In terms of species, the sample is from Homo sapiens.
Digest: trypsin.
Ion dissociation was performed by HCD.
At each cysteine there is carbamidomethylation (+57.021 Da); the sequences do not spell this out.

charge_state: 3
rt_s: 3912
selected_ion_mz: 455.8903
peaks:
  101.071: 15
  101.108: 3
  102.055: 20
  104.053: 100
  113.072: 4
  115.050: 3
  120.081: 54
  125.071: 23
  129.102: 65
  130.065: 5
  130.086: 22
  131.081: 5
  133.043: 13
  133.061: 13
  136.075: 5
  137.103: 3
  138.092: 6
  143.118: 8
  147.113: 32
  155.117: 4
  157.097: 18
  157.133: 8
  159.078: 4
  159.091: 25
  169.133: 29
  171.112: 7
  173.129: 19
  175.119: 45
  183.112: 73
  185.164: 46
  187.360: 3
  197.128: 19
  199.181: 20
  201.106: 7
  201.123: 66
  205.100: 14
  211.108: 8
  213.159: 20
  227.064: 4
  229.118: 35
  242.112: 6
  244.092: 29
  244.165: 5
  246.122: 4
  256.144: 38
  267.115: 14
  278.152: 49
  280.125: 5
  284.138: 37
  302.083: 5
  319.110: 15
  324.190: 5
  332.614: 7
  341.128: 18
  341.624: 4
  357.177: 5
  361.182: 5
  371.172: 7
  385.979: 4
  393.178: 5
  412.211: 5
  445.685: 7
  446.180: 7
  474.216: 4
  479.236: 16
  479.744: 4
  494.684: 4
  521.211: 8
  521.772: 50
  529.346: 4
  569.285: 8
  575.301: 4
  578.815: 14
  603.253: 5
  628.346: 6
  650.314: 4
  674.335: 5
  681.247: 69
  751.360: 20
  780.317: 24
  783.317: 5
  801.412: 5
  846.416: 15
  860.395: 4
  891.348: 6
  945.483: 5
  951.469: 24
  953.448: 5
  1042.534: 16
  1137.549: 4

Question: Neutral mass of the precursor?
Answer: The value is 1364.649 Da, the product of (m/z − 1.00728) and 3.

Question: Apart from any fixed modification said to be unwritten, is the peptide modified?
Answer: No, there is none to report.

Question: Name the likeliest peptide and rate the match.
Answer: MPWSITEKDMK, secure

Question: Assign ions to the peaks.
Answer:
immonium K 101.108
immonium E 102.055
immonium M 104.053
y1-H2O 129.102
y1-NH3 130.086
y1 147.113
immonium W 159.091
a2 201.106
y2 278.152
y3 393.178
y9^2+ 569.285
y5 650.314
y6 751.360
y8 951.469
y9 1137.549

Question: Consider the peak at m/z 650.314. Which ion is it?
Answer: The ion observed at m/z 650.314 is y5. It represents the last 5 residues (EKDMK), charge 1+.